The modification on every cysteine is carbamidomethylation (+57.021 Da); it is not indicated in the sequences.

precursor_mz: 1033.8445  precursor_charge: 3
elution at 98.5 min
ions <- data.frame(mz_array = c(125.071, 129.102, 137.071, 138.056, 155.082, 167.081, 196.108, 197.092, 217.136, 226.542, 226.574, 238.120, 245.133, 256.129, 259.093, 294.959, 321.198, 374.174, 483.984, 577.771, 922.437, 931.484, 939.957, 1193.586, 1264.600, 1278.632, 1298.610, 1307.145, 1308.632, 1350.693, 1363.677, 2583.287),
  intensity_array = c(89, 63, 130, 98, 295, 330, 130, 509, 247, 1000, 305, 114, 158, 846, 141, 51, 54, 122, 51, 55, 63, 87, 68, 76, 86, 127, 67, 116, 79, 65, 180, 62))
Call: MLELGPGDSITIDTGHVVAFDGSVNWNVR
Probability: 90%
Also possible: none in contention
Chemical formula: C136H211N37O44S | Calculated monoisotopic mass: 3098.5131 Da | Bond coverage: 8 of 28 | Stretches of unproven order: M1-L2, P6-V17, F20-D21, G22-R29
Annotated peaks: 217.14: a2, 245.13: b2, 374.17: b3, 931.48: y8, 1193.59: y10, 1264.60: y11, 1278.63: y24++, 1298.61: y25-NH3++, 1307.15: y25++, 1363.68: y12

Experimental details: The biological source of the sample is Fervidobacterium changbaicum. Experimental condition: strain: CBS-1; genome: CP026721. The digestion used trypsin. The experiment used Orbitrap Exploris 480 as its mass spectrometer.